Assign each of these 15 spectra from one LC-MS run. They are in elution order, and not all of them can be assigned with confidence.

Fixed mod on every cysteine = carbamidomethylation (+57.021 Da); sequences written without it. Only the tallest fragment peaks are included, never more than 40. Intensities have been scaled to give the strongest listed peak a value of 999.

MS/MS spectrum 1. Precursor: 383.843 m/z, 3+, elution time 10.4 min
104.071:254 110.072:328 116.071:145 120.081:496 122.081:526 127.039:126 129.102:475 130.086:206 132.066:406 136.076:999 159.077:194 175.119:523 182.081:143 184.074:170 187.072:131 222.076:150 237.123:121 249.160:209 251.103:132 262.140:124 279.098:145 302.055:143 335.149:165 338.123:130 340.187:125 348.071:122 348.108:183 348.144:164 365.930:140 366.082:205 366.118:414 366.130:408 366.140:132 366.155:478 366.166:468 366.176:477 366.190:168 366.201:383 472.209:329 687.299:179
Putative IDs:
  LYDASQHCR - 60%
  something else - 40%
Peak labels:
  175.119 y1
  335.149 y2
  472.209 y3
  687.299 y5
  249.160 a2
  110.072 immonium H
  136.076 immonium Y

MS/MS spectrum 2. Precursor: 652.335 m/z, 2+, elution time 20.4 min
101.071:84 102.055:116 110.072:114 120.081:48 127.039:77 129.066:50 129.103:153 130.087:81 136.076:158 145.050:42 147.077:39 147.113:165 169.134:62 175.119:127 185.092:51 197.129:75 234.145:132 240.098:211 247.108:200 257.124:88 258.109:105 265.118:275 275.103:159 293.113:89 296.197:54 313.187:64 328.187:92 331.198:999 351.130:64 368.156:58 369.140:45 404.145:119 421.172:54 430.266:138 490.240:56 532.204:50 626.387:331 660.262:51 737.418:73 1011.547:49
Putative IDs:
  Q(+0.98)YEQQPVVPSK - 90%
  QYEQQPVVPSK isolated at M+1 - 5%
Modifications: deamidation on Q1 | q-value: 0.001
Peak labels under the best match:
  147.113 y1
  234.145 y2
  331.198 y3
  430.266 y4
  626.387 y6
  1011.547 y9
  293.113 b2
  129.103 y1-H2O
  130.087 y1-NH3
  313.187 y3-H2O
  737.418 y7-NH3
  275.103 b2-H2O
  404.145 b3-H2O
  532.204 b4-H2O
  660.262 b5-H2O
  102.055 a1
  265.118 a2
  169.134 internal PV-CO
  185.092 internal PS
  197.129 internal PV
  240.098 internal EQ-H2O
  257.124 internal QQ
  258.109 internal EQ
  296.197 internal PVV
  421.172 internal YEQ
  101.071 immonium Q
  136.076 immonium Y

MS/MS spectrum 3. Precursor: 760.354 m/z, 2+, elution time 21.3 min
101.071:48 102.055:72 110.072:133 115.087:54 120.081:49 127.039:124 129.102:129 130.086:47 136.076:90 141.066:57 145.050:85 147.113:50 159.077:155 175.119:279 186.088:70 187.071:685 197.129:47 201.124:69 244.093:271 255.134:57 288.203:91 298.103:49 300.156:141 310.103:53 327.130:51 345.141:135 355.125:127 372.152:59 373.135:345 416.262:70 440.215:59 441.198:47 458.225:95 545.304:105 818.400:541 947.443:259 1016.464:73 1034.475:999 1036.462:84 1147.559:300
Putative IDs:
  GEGQ(+0.98)ISEGSEEQIR - 95%
  GEGQISEGSEEQIR isolated at M+1 - 5%
Modifications: deamidation on Q4 | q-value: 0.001 | Species: Triticum aestivum
Peak labels under the best match:
  175.119 y1
  288.203 y2
  416.262 y3
  545.304 y4
  818.400 y7
  947.443 y8
  1034.475 y9
  1147.559 y10
  187.071 b2
  244.093 b3
  373.135 b4
  1016.464 y9-H2O
  355.125 b4-H2O
  159.077 a2
  345.141 a4
  201.124 internal IS
  300.156 internal GQ(+0.98)I
  101.071 immonium Q
  102.055 immonium E

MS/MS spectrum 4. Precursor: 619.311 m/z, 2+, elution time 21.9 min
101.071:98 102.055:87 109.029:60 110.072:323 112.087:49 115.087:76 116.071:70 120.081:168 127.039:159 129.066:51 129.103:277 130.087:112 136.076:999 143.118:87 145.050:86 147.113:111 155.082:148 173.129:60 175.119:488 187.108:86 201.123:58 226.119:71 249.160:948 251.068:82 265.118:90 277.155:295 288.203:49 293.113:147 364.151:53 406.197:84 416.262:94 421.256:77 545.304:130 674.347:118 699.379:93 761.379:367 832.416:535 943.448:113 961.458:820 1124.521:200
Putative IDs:
  IYEASEEQIR - 99%
Modifications: none | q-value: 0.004 | Species: Triticum aestivum
Peak labels:
  175.119 y1
  288.203 y2
  416.262 y3
  545.304 y4
  674.347 y5
  761.379 y6
  832.416 y7
  961.458 y8
  1124.521 y9
  277.155 b2
  406.197 b3
  943.448 y8-H2O
  249.160 a2
  265.118 internal YE-CO
  293.113 internal YE
  364.151 internal YEA
  101.071 immonium Q
  102.055 immonium E
  112.087 immonium R-NH3
  136.076 immonium Y

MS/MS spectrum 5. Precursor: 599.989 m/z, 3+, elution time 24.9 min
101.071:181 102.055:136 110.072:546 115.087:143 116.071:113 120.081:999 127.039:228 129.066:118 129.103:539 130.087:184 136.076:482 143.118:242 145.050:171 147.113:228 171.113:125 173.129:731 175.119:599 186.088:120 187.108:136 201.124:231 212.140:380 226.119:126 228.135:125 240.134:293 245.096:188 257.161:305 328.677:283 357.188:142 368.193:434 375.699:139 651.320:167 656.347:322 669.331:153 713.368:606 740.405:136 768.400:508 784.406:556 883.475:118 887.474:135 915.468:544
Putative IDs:
  RAQPESVFVAGPQQQR - 90%
Modifications: none | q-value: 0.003
Peak labels:
  175.119 y1
  656.347 y5
  328.677 y5²⁺
  713.368 y6
  357.188 y6²⁺
  784.406 y7
  883.475 y8
  669.331 b6
  768.400 b7
  915.468 b8
  651.320 b6-H2O
  375.699 b7-H2O²⁺
  740.405 a7
  887.474 a8
  129.066 internal AG
  143.118 internal VA-CO
  171.113 internal VA
  187.108 internal SV
  226.119 internal QP
  228.135 internal VAG
  101.071 immonium Q
  102.055 immonium E
  120.081 immonium F

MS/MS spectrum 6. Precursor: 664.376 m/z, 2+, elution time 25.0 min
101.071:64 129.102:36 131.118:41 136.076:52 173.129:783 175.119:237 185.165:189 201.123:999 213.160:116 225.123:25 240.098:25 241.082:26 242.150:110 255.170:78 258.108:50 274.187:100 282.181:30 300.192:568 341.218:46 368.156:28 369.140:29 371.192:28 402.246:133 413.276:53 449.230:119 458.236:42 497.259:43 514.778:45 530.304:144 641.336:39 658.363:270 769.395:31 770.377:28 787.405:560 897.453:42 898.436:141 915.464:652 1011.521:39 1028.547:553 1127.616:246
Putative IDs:
  SIVLQEQQQVR - 99%
Modifications: none | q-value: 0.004
Peak labels:
  175.119 y1
  274.187 y2
  402.246 y3
  530.304 y4
  658.363 y5
  787.405 y6
  915.464 y7
  458.236 y7²⁺
  1028.547 y8
  514.778 y8²⁺
  1127.616 y9
  201.123 b2
  300.192 b3
  413.276 b4
  641.336 y5-NH3
  769.395 y6-H2O
  770.377 y6-NH3
  897.453 y7-H2O
  898.436 y7-NH3
  449.230 y7-H2O²⁺
  1011.521 y8-NH3
  282.181 b3-H2O
  173.129 a2
  185.165 internal IV-CO
  213.160 internal IV
  240.098 internal QE-H2O
  242.150 internal LQ
  258.108 internal QE
  341.218 internal VLQ
  371.192 internal LQE
  101.071 immonium Q

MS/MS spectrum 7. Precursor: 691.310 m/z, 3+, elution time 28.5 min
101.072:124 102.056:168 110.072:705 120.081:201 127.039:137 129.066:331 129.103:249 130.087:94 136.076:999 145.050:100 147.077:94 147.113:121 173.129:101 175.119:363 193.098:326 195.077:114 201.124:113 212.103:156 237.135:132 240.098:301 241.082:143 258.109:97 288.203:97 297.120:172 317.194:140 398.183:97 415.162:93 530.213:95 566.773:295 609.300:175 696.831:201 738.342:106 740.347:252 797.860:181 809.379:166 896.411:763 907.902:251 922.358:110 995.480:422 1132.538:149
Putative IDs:
  QQ(+0.98)GYDSPYHVSAEYQ(+0.98)AAR - 80%
  Q(+0.98)QGYDSPYHVSAEYQ(+0.98)AAR - 20%
Peak labels under the best match:
  175.119 y1
  317.194 y3
  609.300 y5
  738.342 y6
  809.379 y7
  896.411 y8
  995.480 y9
  1132.538 y10
  566.773 y10²⁺
  696.831 y12²⁺
  740.347 y13²⁺
  797.860 y14²⁺
  907.902 y16²⁺
  258.109 b2
  240.098 b2-H2O
  241.082 b2-NH3
  297.120 b3-H2O
  922.358 b8-H2O
  530.213 b9-H2O²⁺
  101.072 a1
  237.135 internal HV
  398.183 internal PYH
  102.056 immonium E
  110.072 immonium H
  136.076 immonium Y

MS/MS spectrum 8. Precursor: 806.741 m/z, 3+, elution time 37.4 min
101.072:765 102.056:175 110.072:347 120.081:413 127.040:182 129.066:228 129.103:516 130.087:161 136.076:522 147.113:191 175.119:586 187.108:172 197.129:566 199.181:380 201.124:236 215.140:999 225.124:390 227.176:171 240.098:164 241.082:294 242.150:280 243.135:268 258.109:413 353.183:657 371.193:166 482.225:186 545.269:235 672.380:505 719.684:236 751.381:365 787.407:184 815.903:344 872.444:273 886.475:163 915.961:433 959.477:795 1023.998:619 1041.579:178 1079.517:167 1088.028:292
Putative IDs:
  ELQESSLEACRQ(+0.98)VVDQQLAGR isolated at M+1 - 90%
Modifications: deamidation on Q12
Peak labels:
  175.119 y1
  672.380 y6
  787.407 y7
  886.475 y8
  751.381 y13²⁺
  872.444 y15²⁺
  915.961 y16²⁺
  959.477 y17²⁺
  1023.998 y18²⁺
  1088.028 y19²⁺
  243.135 b2
  371.193 b3
  1079.517 y19-NH3²⁺
  225.124 b2-H2O
  353.183 b3-H2O
  482.225 b4-H2O
  102.056 a1
  215.140 a2
  129.066 internal AG
  201.124 internal SL
  240.098 internal QE-H2O
  242.150 internal LQ
  258.109 internal QE
  101.072 immonium Q

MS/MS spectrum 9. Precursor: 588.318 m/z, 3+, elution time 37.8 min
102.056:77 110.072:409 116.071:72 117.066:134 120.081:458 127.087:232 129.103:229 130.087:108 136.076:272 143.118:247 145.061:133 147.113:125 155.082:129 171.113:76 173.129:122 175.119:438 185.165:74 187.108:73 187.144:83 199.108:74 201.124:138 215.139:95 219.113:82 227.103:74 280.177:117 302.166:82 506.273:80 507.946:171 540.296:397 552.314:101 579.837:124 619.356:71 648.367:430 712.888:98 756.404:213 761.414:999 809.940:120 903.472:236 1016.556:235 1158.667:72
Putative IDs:
  SGPPEHK(+14.02)LFGFTYLR - 90%
Modifications: methylation on K7 | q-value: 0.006
Peak labels:
  175.119 y1
  552.314 y4
  756.404 y6
  903.472 y7
  1016.556 y8
  1158.667 y9
  579.837 y9²⁺
  648.367 y10²⁺
  712.888 y11²⁺
  761.414 y12²⁺
  507.946 y12³⁺
  809.940 y13²⁺
  540.296 y13³⁺
  145.061 b2
  117.066 a2
  127.087 internal GP-CO
  155.082 internal GP
  199.108 internal PE-CO
  227.103 internal PE
  280.177 internal HK(+14.02)
  506.273 internal PEHK(+14.02)
  619.356 internal PEHK(+14.02)L
  102.056 immonium E
  110.072 immonium H
  120.081 immonium F
  136.076 immonium Y

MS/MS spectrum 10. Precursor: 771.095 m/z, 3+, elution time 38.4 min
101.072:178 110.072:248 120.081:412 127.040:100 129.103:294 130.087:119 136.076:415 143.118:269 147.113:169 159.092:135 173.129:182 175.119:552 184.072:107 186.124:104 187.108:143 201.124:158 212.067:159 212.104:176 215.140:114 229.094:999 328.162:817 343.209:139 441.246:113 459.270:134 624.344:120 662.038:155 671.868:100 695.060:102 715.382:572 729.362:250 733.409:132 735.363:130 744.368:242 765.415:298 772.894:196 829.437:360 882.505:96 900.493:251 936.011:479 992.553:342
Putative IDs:
  NNVIAK(+14.02)LDSPAQELTFGRPAR - 90%
Modifications: methylation on K6 | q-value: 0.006 | Species: Triticum aestivum
Peak labels:
  175.119 y1
  343.209 y3
  459.270 y8²⁺
  671.868 y12²⁺
  715.382 y13²⁺
  772.894 y14²⁺
  829.437 y15²⁺
  900.493 y16²⁺
  936.011 y17²⁺
  992.553 y18²⁺
  662.038 y18³⁺
  695.060 y19³⁺
  229.094 b2
  328.162 b3
  441.246 b4
  882.505 b8
  212.067 b2-NH3
  624.344 b12-H2O²⁺
  765.415 precursor-NH3³⁺
  215.140 internal LT
  101.072 immonium Q
  120.081 immonium F

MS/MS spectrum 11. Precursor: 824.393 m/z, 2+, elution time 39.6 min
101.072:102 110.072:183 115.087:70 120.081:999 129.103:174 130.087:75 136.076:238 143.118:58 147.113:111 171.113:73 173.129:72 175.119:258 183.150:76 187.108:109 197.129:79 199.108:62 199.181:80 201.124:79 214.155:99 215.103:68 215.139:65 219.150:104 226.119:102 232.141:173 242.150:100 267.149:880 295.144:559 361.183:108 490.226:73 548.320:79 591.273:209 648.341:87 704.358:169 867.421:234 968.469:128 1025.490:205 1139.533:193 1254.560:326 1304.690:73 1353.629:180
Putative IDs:
  FFVDNGTYLTEQ(+0.98)GR - 99%
Modifications: deamidation on Q12 | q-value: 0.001
Peak labels:
  175.119 y1
  232.141 y2
  361.183 y3
  490.226 y4
  591.273 y5
  704.358 y6
  867.421 y7
  968.469 y8
  1025.490 y9
  1139.533 y10
  1254.560 y11
  1353.629 y12
  295.144 b2
  267.149 a2
  187.108 internal VD-CO
  197.129 internal LT-H2O
  215.103 internal VD
  215.139 internal LT
  120.081 immonium F
  136.076 immonium Y

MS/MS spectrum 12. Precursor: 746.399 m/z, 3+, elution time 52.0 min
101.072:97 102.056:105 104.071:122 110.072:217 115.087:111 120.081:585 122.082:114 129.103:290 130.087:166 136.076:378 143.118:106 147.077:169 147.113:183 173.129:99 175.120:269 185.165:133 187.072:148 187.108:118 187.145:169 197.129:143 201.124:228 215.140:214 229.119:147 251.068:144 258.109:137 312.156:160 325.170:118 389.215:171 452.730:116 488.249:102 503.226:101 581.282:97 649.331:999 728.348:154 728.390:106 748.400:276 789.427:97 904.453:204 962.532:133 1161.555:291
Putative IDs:
  AYRDGLLDAADLTLVPYGNAK isolated at M+1 - 90%
Modifications: none | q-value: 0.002
Peak labels:
  147.113 y1
  389.215 y4
  649.331 y6
  325.170 y6²⁺
  748.400 y7
  962.532 y9
  789.427 b7
  904.453 b8
  452.730 b8²⁺
  488.249 b9²⁺
  1161.555 b11
  581.282 b11²⁺
  129.103 y1-H2O
  130.087 y1-NH3
  201.124 y2-NH3
  187.072 internal DA
  187.145 internal LT-CO
  197.129 internal VP
  215.140 internal LT
  229.119 internal LD
  258.109 internal DAA
  503.226 internal PYGNA
  136.076 immonium Y

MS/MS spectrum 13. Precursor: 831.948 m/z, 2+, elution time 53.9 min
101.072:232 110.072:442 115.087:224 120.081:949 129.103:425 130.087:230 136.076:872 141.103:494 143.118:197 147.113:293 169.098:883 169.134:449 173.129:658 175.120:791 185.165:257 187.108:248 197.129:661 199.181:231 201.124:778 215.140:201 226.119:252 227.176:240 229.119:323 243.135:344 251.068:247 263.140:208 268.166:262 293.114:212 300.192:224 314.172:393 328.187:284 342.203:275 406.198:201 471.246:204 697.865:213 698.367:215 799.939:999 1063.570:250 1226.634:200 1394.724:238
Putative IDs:
  VPAPAYSGFQVAWLR isolated at M+1 - 75%
  something else - 25%
Peak labels:
  175.120 y1
  1063.570 y9
  1226.634 y10
  1394.724 y12
  697.865 y12²⁺
  197.129 b2
  268.166 b3
  169.134 a2
  101.072 immonium Q
  120.081 immonium F
  136.076 immonium Y
  698.367 y12²⁺ M+1

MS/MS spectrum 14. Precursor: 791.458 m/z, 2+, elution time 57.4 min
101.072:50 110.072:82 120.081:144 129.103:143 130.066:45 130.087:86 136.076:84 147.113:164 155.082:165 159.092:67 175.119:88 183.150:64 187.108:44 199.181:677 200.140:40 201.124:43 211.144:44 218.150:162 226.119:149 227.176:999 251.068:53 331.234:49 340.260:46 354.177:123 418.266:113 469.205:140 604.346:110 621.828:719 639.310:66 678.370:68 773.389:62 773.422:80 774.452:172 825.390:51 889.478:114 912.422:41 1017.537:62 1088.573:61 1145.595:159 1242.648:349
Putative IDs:
  ILLPGAQDGLWSLAK - 99%
Modifications: none | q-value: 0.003 | Species: Hordeum vulgare
Peak labels:
  147.113 y1
  218.150 y2
  331.234 y3
  418.266 y4
  604.346 y5
  774.452 y7
  889.478 y8
  1017.537 y9
  1088.573 y10
  1145.595 y11
  1242.648 y12
  621.828 y12²⁺
  678.370 y13²⁺
  227.176 b2
  340.260 b3
  129.103 y1-H2O
  130.087 y1-NH3
  200.140 y2-H2O
  201.124 y2-NH3
  199.181 a2
  155.082 internal PG
  183.150 internal LP-CO
  211.144 internal LP
  226.119 internal PGA
  354.177 internal PGAQ
  469.205 internal PGAQD
  101.072 immonium Q
  159.092 immonium W

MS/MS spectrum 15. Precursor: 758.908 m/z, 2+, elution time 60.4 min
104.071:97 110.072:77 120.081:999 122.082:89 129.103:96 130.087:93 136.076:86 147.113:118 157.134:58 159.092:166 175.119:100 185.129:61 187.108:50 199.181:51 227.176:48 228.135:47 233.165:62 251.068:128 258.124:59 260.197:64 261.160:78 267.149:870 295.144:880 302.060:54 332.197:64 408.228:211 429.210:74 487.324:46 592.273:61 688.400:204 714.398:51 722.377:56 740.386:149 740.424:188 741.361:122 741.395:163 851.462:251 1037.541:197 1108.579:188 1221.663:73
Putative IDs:
  FFLAWYSNNLIK isolated at M+1 - 99%
Modifications: none | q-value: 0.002
Peak labels:
  147.113 y1
  260.197 y2
  487.324 y4
  688.400 y6
  851.462 y7
  1037.541 y8
  1108.579 y9
  1221.663 y10
  295.144 b2
  408.228 b3
  129.103 y1-H2O
  130.087 y1-NH3
  267.149 a2
  157.134 internal LA-CO
  185.129 internal LA
  199.181 internal LI-CO
  227.176 internal LI
  228.135 internal NL
  233.165 internal FL-CO
  258.124 internal AW
  261.160 internal FL
  332.197 internal FLA
  429.210 internal SNNL
  120.081 immonium F
  136.076 immonium Y
  159.092 immonium W

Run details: Sample conditions: material: painting ground layer (canvas). Digestion of the proteins employed trypsin. Note that the data were acquired on Q Exactive HF with HCD fragmentation.